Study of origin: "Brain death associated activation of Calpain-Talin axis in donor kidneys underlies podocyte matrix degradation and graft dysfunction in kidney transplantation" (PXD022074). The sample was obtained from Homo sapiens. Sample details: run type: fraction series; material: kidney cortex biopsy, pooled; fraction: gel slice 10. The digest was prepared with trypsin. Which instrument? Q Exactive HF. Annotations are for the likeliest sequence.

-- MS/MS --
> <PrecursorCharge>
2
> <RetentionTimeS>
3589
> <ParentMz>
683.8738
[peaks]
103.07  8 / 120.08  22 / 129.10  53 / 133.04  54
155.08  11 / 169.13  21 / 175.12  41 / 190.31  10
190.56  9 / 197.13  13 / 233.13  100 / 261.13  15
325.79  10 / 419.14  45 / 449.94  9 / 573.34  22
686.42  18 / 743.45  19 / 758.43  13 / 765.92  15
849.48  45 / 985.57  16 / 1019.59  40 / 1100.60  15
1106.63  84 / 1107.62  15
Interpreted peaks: {"y1": 175.12, "y5": 573.34, "y6": 686.42, "y7": 849.48, "y9": 1019.59, "y10": 1106.63, "b2": 261.13, "b2-CH4SO": 197.13, "a2": 233.13}
Candidates:
#1 M(ox)ISGLYLGELVR: confident
Molecular formula: C61H103N15O18S | Theoretical neutral mass: 1365.7326 Da | Matched intensity: 52% | Bonds covered: 6 of 11 | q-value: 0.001 | Source protein: Hexokinase HKDC1 (HKDC1, Q2TB90) | Precursor neutral mass: 1365.733 Da